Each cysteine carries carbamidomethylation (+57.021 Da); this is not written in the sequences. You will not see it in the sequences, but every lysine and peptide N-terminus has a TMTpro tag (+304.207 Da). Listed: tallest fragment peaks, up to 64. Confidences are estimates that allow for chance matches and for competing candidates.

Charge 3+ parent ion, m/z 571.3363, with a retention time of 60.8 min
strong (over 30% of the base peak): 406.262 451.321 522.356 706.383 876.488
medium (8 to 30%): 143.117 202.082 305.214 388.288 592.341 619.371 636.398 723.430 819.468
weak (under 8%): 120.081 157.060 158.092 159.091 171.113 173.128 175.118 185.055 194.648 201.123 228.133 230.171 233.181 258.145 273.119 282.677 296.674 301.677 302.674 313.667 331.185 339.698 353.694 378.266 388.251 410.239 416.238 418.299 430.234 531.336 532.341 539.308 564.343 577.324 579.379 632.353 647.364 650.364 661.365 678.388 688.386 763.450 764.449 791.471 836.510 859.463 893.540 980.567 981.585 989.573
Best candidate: TWNLGLSNAK - 99%
PTMs: only the fixed ones
Molecular formula: C65[13C]14H128N16[15N]4O21
Monoisotopic mass: 1710.9914 Da
Mass error: -2.5 ppm
Share of listed intensity explained: 77%
Bond coverage: 9 of 9
Taxon: Homo sapiens
Fragment annotation:
- y1 +K, 451.32
- y2 +A, 522.36
- y3 +N, 636.40
- y4 +S, 723.43
- y5 +L, 836.51
- y6 +G, 893.54
- b1 +T, 406.26
- b2 +W, 592.34
- b3 +N, 706.38
- b4 +L, 819.47
- b5 +G, 876.49
- b6 +L, 989.57
- y3-NH3, 619.37
- b5-NH3, 859.46
- a1, 378.27
- a2, 564.34
- a3, 678.39
- a4, 791.47
- internal LG-CO, 143.12
- internal LG, 171.11
- internal LS-CO, 173.13
- internal LS, 201.12
- internal SN, 202.08
- internal NL, 228.13
- internal GLS, 258.15
- internal SNA, 273.12
- immonium W, 159.09
- whole tag, 305.21

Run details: The sample material stems from Homo sapiens. Proteolysis was carried out with trypsin. Which fragmentation method? HCD.